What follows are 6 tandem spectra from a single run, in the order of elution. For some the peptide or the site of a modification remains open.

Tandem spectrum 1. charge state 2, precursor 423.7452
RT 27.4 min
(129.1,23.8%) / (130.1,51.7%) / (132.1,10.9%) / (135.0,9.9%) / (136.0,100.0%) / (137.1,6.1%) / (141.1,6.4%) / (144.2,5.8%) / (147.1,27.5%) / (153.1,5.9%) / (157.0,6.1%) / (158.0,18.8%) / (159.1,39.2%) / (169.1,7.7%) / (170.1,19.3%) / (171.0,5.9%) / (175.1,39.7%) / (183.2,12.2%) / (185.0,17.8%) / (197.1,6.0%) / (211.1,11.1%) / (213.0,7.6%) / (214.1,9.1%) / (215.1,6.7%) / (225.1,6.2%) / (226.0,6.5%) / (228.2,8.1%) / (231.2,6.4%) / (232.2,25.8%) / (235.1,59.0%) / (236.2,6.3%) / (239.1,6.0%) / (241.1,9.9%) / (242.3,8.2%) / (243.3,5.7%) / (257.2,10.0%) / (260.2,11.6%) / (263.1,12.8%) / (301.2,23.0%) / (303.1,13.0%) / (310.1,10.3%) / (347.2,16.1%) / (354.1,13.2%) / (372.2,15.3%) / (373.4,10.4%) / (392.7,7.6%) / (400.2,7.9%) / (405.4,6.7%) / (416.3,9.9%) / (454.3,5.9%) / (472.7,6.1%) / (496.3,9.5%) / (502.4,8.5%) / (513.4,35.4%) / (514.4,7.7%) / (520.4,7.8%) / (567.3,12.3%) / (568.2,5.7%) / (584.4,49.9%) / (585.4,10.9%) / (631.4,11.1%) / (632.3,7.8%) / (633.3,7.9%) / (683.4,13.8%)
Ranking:
1. YVAPIQR | firm
Fragment annotation:
(129.1,23.8%) (?) / (130.1,51.7%) (?) / (132.1,10.9%) (?) / (135.0,9.9%) (?) / (136.0,100.0%) (?) / (137.1,6.1%) (?) / (141.1,6.4%) (?) / (144.2,5.8%) (?) / (147.1,27.5%) (?) / (153.1,5.9%) (?) / (157.0,6.1%) (y1-H2O+) / (158.0,18.8%) (?) / (159.1,39.2%) (?) / (169.1,7.7%) (?) / (170.1,19.3%) (?) / (171.0,5.9%) (?) / (175.1,39.7%) (y1+) / (183.2,12.2%) (?) / (185.0,17.8%) (?) / (197.1,6.0%) (?) / (211.1,11.1%) (?) / (213.0,7.6%) (?) / (214.1,9.1%) (?) / (215.1,6.7%) (?) / (225.1,6.2%) (?) / (226.0,6.5%) (?) / (228.2,8.1%) (?) / (231.2,6.4%) (?) / (232.2,25.8%) (?) / (235.1,59.0%) (a2+) / (236.2,6.3%) (?) / (239.1,6.0%) (?) / (241.1,9.9%) (?) / (242.3,8.2%) (?) / (243.3,5.7%) (?) / (257.2,10.0%) (y4++) / (260.2,11.6%) (?) / (263.1,12.8%) (b2+) / (301.2,23.0%) (?) / (303.1,13.0%) (y2+) / (310.1,10.3%) (?) / (347.2,16.1%) (?) / (354.1,13.2%) (?) / (372.2,15.3%) (?) / (373.4,10.4%) (?) / (392.7,7.6%) (?) / (400.2,7.9%) (?) / (405.4,6.7%) (?) / (416.3,9.9%) (y3+) / (454.3,5.9%) (?) / (472.7,6.1%) (?) / (496.3,9.5%) (y4-NH3+) / (502.4,8.5%) (?) / (513.4,35.4%) (y4+) / (514.4,7.7%) (y4+ isotope) / (520.4,7.8%) (?) / (567.3,12.3%) (y5-NH3+) / (568.2,5.7%) (y5-NH3+ isotope) / (584.4,49.9%) (y5+) / (585.4,10.9%) (y5+ isotope) / (631.4,11.1%) (?) / (632.3,7.8%) (?) / (633.3,7.9%) (?) / (683.4,13.8%) (y6+)

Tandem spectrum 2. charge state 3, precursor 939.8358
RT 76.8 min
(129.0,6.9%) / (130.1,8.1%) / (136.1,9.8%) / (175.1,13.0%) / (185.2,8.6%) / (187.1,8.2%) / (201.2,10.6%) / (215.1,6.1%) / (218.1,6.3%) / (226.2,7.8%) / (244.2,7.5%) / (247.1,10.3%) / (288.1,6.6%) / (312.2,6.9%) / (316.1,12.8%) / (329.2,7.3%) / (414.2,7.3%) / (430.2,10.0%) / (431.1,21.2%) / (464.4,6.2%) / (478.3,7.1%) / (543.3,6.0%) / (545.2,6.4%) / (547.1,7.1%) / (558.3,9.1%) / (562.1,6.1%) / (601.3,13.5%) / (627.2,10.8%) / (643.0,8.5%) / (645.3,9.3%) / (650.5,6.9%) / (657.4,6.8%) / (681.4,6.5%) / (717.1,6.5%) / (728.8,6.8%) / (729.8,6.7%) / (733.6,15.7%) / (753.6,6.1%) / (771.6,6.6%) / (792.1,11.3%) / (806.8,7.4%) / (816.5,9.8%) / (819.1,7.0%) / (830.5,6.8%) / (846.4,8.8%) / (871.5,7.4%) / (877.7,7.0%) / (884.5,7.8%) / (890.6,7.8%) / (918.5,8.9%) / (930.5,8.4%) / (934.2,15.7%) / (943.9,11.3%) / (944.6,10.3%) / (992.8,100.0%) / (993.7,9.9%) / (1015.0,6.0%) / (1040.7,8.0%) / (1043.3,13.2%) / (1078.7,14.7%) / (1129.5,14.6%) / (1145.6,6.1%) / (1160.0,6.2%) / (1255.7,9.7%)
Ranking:
1. QGM[Oxidation]DLTATPPVAVAGHSQGVLAVQALAAK | good
Fragment annotation:
(129.0,6.9%) (y1-H2O+) / (130.1,8.1%) (y1-NH3+) / (136.1,9.8%) (?) / (175.1,13.0%) (?) / (185.2,8.6%) (?) / (187.1,8.2%) (?) / (201.2,10.6%) (y2-NH3+) / (215.1,6.1%) (?) / (218.1,6.3%) (y2+) / (226.2,7.8%) (?) / (244.2,7.5%) (?) / (247.1,10.3%) (?) / (288.1,6.6%) (?) / (312.2,6.9%) (?) / (316.1,12.8%) (b3-NH3+) / (329.2,7.3%) (?) / (414.2,7.3%) (?) / (430.2,10.0%) (b4-H2O+) / (431.1,21.2%) (b4-NH3+) / (464.4,6.2%) (?) / (478.3,7.1%) (?) / (543.3,6.0%) (b5-H2O+) / (545.2,6.4%) (?) / (547.1,7.1%) (?) / (558.3,9.1%) (?) / (562.1,6.1%) (?) / (601.3,13.5%) (y6+) / (627.2,10.8%) (?) / (643.0,8.5%) (?) / (645.3,9.3%) (b6-NH3+) / (650.5,6.9%) (?) / (657.4,6.8%) (?) / (681.4,6.5%) (?) / (717.1,6.5%) (?) / (728.8,6.8%) (?) / (729.8,6.7%) (?) / (733.6,15.7%) (?) / (753.6,6.1%) (?) / (771.6,6.6%) (y8+) / (792.1,11.3%) (?) / (806.8,7.4%) (?) / (816.5,9.8%) (b17-H2O++ or b8-H2O+) / (819.1,7.0%) (?) / (830.5,6.8%) (?) / (846.4,8.8%) (y18++) / (871.5,7.4%) (?) / (877.7,7.0%) (?) / (884.5,7.8%) (y9+) / (890.6,7.8%) (?) / (918.5,8.9%) (?) / (930.5,8.4%) (?) / (934.2,15.7%) (prec-H2O+++) / (943.9,11.3%) (y20++) / (944.6,10.3%) (?) / (992.8,100.0%) (y21++) / (993.7,9.9%) (?) / (1015.0,6.0%) (b21-H2O++) / (1040.7,8.0%) (y11+) / (1043.3,13.2%) (y22++) / (1078.7,14.7%) (y23++) / (1129.5,14.6%) (y24++) / (1145.6,6.1%) (?) / (1160.0,6.2%) (?) / (1255.7,9.7%) (y13+)

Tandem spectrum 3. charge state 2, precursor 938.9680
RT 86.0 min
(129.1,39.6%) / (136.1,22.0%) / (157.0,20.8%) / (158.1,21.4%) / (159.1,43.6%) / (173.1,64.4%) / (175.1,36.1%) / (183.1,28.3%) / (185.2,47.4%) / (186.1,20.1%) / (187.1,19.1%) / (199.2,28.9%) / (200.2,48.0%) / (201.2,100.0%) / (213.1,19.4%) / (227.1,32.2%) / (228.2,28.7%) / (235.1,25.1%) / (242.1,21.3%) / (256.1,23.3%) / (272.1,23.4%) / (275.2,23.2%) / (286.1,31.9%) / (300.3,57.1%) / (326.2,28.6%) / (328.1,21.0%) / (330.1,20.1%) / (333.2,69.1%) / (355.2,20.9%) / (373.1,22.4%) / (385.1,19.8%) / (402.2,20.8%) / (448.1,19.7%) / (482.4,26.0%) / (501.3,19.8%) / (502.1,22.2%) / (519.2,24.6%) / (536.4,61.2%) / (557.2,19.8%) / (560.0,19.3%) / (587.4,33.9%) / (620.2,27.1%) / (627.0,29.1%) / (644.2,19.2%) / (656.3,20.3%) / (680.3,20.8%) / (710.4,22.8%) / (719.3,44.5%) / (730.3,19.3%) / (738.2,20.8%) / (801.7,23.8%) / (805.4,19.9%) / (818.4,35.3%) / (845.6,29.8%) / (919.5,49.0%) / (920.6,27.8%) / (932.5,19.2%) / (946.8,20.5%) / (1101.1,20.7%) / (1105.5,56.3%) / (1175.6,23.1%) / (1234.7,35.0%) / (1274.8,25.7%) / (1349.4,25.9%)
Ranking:
1. TVVLDDEWTVVTADGTR | firm
Fragment annotation:
(129.1,39.6%) (?) / (136.1,22.0%) (?) / (157.0,20.8%) (y1-H2O+) / (158.1,21.4%) (y1-NH3+) / (159.1,43.6%) (immonium W) / (173.1,64.4%) (a2+) / (175.1,36.1%) (y1+) / (183.1,28.3%) (b2-H2O+) / (185.2,47.4%) (?) / (186.1,20.1%) (?) / (187.1,19.1%) (?) / (199.2,28.9%) (?) / (200.2,48.0%) (?) / (201.2,100.0%) (b2+) / (213.1,19.4%) (?) / (227.1,32.2%) (?) / (228.2,28.7%) (?) / (235.1,25.1%) (?) / (242.1,21.3%) (?) / (256.1,23.3%) (?) / (272.1,23.4%) (a3+) / (275.2,23.2%) (?) / (286.1,31.9%) (?) / (300.3,57.1%) (b3+) / (326.2,28.6%) (?) / (328.1,21.0%) (?) / (330.1,20.1%) (?) / (333.2,69.1%) (y3+) / (355.2,20.9%) (?) / (373.1,22.4%) (?) / (385.1,19.8%) (?) / (402.2,20.8%) (?) / (448.1,19.7%) (y4+) / (482.4,26.0%) (?) / (501.3,19.8%) (y5-H2O+) / (502.1,22.2%) (y5-NH3+) / (519.2,24.6%) (y5+) / (536.4,61.2%) (?) / (557.2,19.8%) (?) / (560.0,19.3%) (?) / (587.4,33.9%) (?) / (620.2,27.1%) (y6+) / (627.0,29.1%) (?) / (644.2,19.2%) (?) / (656.3,20.3%) (?) / (680.3,20.8%) (?) / (710.4,22.8%) (?) / (719.3,44.5%) (y7+) / (730.3,19.3%) (?) / (738.2,20.8%) (?) / (801.7,23.8%) (?) / (805.4,19.9%) (?) / (818.4,35.3%) (y8+) / (845.6,29.8%) (?) / (919.5,49.0%) (y9+) / (920.6,27.8%) (y9+ isotope) / (932.5,19.2%) (?) / (946.8,20.5%) (?) / (1101.1,20.7%) (?) / (1105.5,56.3%) (y10+) / (1175.6,23.1%) (?) / (1234.7,35.0%) (y11+) / (1274.8,25.7%) (?) / (1349.4,25.9%) (y12+)

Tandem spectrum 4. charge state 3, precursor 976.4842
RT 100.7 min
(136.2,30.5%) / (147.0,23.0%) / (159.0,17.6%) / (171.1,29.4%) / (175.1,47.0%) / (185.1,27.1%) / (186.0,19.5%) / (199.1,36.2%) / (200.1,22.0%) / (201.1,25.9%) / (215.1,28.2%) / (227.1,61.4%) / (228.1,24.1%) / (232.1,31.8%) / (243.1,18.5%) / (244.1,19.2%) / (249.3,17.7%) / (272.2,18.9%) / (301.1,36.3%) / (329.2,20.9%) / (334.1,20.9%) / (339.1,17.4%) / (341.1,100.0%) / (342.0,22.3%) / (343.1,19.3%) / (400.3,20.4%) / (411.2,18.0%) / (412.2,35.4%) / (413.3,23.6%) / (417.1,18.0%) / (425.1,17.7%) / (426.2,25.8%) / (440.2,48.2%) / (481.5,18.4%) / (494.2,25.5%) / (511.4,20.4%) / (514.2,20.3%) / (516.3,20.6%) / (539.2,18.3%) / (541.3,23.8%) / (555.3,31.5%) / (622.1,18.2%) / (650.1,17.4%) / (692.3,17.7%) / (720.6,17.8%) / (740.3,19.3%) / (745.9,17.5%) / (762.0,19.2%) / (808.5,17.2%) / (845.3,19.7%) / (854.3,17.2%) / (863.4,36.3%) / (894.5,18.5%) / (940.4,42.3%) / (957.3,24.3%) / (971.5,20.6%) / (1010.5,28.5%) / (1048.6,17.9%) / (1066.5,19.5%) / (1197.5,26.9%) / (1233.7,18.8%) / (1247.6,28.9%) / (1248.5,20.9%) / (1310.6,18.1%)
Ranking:
1. IEASAQGVIITNVLAAEGSYGSSDQYAGR | tentative
Fragment annotation:
(136.2,30.5%) (immonium Y) / (147.0,23.0%) (?) / (159.0,17.6%) (?) / (171.1,29.4%) (?) / (175.1,47.0%) (y1+) / (185.1,27.1%) (?) / (186.0,19.5%) (?) / (199.1,36.2%) (?) / (200.1,22.0%) (?) / (201.1,25.9%) (?) / (215.1,28.2%) (a2+ or y2-NH3+) / (227.1,61.4%) (?) / (228.1,24.1%) (?) / (232.1,31.8%) (y2+) / (243.1,18.5%) (b2+) / (244.1,19.2%) (?) / (249.3,17.7%) (?) / (272.2,18.9%) (?) / (301.1,36.3%) (?) / (329.2,20.9%) (?) / (334.1,20.9%) (?) / (339.1,17.4%) (?) / (341.1,100.0%) (?) / (342.0,22.3%) (?) / (343.1,19.3%) (?) / (400.3,20.4%) (?) / (411.2,18.0%) (?) / (412.2,35.4%) (?) / (413.3,23.6%) (?) / (417.1,18.0%) (?) / (425.1,17.7%) (?) / (426.2,25.8%) (?) / (440.2,48.2%) (?) / (481.5,18.4%) (?) / (494.2,25.5%) (?) / (511.4,20.4%) (?) / (514.2,20.3%) (?) / (516.3,20.6%) (?) / (539.2,18.3%) (?) / (541.3,23.8%) (?) / (555.3,31.5%) (?) / (622.1,18.2%) (?) / (650.1,17.4%) (?) / (692.3,17.7%) (y6-NH3+) / (720.6,17.8%) (?) / (740.3,19.3%) (?) / (745.9,17.5%) (?) / (762.0,19.2%) (?) / (808.5,17.2%) (?) / (845.3,19.7%) (?) / (854.3,17.2%) (?) / (863.4,36.3%) (?) / (894.5,18.5%) (?) / (940.4,42.3%) (y9+) / (957.3,24.3%) (?) / (971.5,20.6%) (?) / (1010.5,28.5%) (?) / (1048.6,17.9%) (?) / (1066.5,19.5%) (b22++ or b11-NH3+) / (1197.5,26.9%) (?) / (1233.7,18.8%) (?) / (1247.6,28.9%) (y12+) / (1248.5,20.9%) (y12+ isotope) / (1310.6,18.1%) (?)

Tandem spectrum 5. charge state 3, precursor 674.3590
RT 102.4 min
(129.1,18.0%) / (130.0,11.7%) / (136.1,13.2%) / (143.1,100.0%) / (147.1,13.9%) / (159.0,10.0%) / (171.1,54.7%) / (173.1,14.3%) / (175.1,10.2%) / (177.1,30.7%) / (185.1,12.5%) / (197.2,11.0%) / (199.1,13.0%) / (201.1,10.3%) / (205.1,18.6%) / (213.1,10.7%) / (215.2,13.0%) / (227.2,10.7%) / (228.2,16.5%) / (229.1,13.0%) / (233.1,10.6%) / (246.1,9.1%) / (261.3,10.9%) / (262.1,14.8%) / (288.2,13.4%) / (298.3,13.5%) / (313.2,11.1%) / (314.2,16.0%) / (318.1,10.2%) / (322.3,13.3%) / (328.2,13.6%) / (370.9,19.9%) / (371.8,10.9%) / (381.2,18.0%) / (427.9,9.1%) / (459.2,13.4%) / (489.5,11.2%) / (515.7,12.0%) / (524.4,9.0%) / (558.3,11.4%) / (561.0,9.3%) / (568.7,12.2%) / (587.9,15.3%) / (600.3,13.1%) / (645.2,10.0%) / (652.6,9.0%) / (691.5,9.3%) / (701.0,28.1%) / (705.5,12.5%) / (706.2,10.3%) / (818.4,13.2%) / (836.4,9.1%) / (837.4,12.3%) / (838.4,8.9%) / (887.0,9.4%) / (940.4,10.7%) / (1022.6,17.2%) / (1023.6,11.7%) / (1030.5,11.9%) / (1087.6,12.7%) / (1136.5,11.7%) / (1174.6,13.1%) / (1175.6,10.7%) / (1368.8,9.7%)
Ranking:
1. AVGIEALTMLADGKFDIEK | good
Fragment annotation:
(129.1,18.0%) (y1-H2O+) / (130.0,11.7%) (?) / (136.1,13.2%) (?) / (143.1,100.0%) (a2+) / (147.1,13.9%) (y1+) / (159.0,10.0%) (?) / (171.1,54.7%) (b2+) / (173.1,14.3%) (?) / (175.1,10.2%) (?) / (177.1,30.7%) (?) / (185.1,12.5%) (?) / (197.2,11.0%) (?) / (199.1,13.0%) (?) / (201.1,10.3%) (?) / (205.1,18.6%) (?) / (213.1,10.7%) (?) / (215.2,13.0%) (?) / (227.2,10.7%) (?) / (228.2,16.5%) (b3+) / (229.1,13.0%) (?) / (233.1,10.6%) (?) / (246.1,9.1%) (?) / (261.3,10.9%) (?) / (262.1,14.8%) (?) / (288.2,13.4%) (?) / (298.3,13.5%) (?) / (313.2,11.1%) (a4+) / (314.2,16.0%) (?) / (318.1,10.2%) (?) / (322.3,13.3%) (?) / (328.2,13.6%) (?) / (370.9,19.9%) (?) / (371.8,10.9%) (?) / (381.2,18.0%) (?) / (427.9,9.1%) (?) / (459.2,13.4%) (?) / (489.5,11.2%) (?) / (515.7,12.0%) (?) / (524.4,9.0%) (?) / (558.3,11.4%) (?) / (561.0,9.3%) (?) / (568.7,12.2%) (y10++) / (587.9,15.3%) (?) / (600.3,13.1%) (?) / (645.2,10.0%) (?) / (652.6,9.0%) (?) / (691.5,9.3%) (?) / (701.0,28.1%) (?) / (705.5,12.5%) (?) / (706.2,10.3%) (?) / (818.4,13.2%) (y7-H2O+) / (836.4,9.1%) (y7+) / (837.4,12.3%) (?) / (838.4,8.9%) (?) / (887.0,9.4%) (?) / (940.4,10.7%) (?) / (1022.6,17.2%) (y9+) / (1023.6,11.7%) (y9+ isotope) / (1030.5,11.9%) (?) / (1087.6,12.7%) (?) / (1136.5,11.7%) (?) / (1174.6,13.1%) (?) / (1175.6,10.7%) (?) / (1368.8,9.7%) (?)

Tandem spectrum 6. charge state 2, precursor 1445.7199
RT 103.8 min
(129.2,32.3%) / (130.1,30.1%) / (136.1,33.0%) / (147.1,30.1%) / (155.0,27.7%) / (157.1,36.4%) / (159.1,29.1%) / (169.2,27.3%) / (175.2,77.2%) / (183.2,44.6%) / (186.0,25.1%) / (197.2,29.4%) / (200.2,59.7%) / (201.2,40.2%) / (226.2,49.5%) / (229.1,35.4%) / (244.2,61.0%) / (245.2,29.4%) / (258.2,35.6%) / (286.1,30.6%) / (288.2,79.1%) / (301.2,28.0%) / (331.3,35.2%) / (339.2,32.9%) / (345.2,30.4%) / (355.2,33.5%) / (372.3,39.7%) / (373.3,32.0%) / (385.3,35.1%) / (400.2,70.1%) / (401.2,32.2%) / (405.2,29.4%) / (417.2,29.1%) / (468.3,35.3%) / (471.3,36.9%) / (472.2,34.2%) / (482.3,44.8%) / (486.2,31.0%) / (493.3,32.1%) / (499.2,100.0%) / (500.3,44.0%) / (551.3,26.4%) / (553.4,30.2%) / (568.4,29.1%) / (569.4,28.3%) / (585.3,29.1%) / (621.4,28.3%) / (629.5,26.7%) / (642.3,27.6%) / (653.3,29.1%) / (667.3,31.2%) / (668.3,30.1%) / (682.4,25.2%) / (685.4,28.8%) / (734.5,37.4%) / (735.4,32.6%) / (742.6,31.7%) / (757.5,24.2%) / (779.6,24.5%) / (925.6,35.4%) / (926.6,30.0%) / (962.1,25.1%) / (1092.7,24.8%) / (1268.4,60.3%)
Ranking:
1. GVSLPGMNVSVPAMSEKDIEDLEFAVR | good
Fragment annotation:
(129.2,32.3%) (a2+) / (130.1,30.1%) (?) / (136.1,33.0%) (?) / (147.1,30.1%) (?) / (155.0,27.7%) (?) / (157.1,36.4%) (b2+) / (159.1,29.1%) (?) / (169.2,27.3%) (?) / (175.2,77.2%) (y1+) / (183.2,44.6%) (?) / (186.0,25.1%) (?) / (197.2,29.4%) (?) / (200.2,59.7%) (?) / (201.2,40.2%) (?) / (226.2,49.5%) (b3-H2O+) / (229.1,35.4%) (?) / (244.2,61.0%) (b3+) / (245.2,29.4%) (?) / (258.2,35.6%) (?) / (286.1,30.6%) (?) / (288.2,79.1%) (?) / (301.2,28.0%) (?) / (331.3,35.2%) (?) / (339.2,32.9%) (b4-H2O+) / (345.2,30.4%) (y3+) / (355.2,33.5%) (?) / (372.3,39.7%) (?) / (373.3,32.0%) (?) / (385.3,35.1%) (?) / (400.2,70.1%) (?) / (401.2,32.2%) (?) / (405.2,29.4%) (?) / (417.2,29.1%) (?) / (468.3,35.3%) (?) / (471.3,36.9%) (?) / (472.2,34.2%) (?) / (482.3,44.8%) (?) / (486.2,31.0%) (?) / (493.3,32.1%) (b6-H2O+) / (499.2,100.0%) (?) / (500.3,44.0%) (?) / (551.3,26.4%) (?) / (553.4,30.2%) (?) / (568.4,29.1%) (?) / (569.4,28.3%) (?) / (585.3,29.1%) (?) / (621.4,28.3%) (y5+) / (629.5,26.7%) (?) / (642.3,27.6%) (b7+) / (653.3,29.1%) (?) / (667.3,31.2%) (?) / (668.3,30.1%) (?) / (682.4,25.2%) (?) / (685.4,28.8%) (?) / (734.5,37.4%) (y6+) / (735.4,32.6%) (?) / (742.6,31.7%) (?) / (757.5,24.2%) (?) / (779.6,24.5%) (?) / (925.6,35.4%) (y16++ or b10-NH3+) / (926.6,30.0%) (?) / (962.1,25.1%) (?) / (1092.7,24.8%) (?) / (1268.4,60.3%) (?)

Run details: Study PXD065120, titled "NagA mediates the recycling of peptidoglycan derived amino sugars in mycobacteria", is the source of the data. The sample comes from Mycolicibacterium smegmatis. Sample conditions: material: whole cells; medium: Middlebrook 7H9; time: mid-exponential phase (OD600 0.8); genotype: nagA deletion mutant. The peptides result from digestion with trypsin. Acquisition was done on Orbitrap Fusion. Expect fragment mass errors of up to 0.5 m/z.